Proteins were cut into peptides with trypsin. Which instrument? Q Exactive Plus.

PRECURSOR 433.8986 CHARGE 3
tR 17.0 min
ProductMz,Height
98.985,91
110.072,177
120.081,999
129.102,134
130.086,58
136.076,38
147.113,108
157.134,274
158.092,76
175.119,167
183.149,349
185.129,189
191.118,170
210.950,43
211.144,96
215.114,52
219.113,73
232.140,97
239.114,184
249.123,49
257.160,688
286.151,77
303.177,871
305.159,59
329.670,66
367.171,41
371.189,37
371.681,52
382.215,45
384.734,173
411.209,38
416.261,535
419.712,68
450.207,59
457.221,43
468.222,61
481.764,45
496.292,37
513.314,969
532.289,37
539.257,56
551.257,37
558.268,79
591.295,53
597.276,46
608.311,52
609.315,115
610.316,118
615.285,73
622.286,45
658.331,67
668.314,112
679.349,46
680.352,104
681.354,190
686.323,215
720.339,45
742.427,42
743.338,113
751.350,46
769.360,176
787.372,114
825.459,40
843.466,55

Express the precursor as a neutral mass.
Neutral mass = 3 × (m/z − 1.00728) = 1298.674 Da.

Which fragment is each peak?
  175.119 y1 +R
  232.140 y2 +G
  303.177 y3 +A
  416.261 y4 +I
  513.314 y5 +P
  257.160 y5++
  742.427 y8 +GAT
  843.466 y9 +T
  219.113 b2 +FA
  457.221 b4 +TH
  558.268 b5 +T
  615.285 b6 +G
  686.323 b7 +A
  787.372 b8 +T
  158.092 y1-NH3
  215.114 y2-NH3
  286.151 y3-NH3
  496.292 y5-NH3
  825.459 y9-H2O
  481.764 y10-H2O++
  532.289 y11-H2O++
  597.276 b6-H2O
  668.314 b7-H2O
  769.360 b8-H2O
  191.118 a2
  658.331 a7
  157.134 int. IA-CO
  183.149 int. PI-CO
  185.129 int. IA
  211.144 int. PI
  239.114 int. TH
  367.171 int. HTGA
  110.072 Imm-H
  120.081 Imm-F

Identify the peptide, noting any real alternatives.
FATHTGATPIAGR (0.99)

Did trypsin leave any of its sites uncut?
Zero.

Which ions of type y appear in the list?
y1, y2, y3, y4, y5, y8 and y9.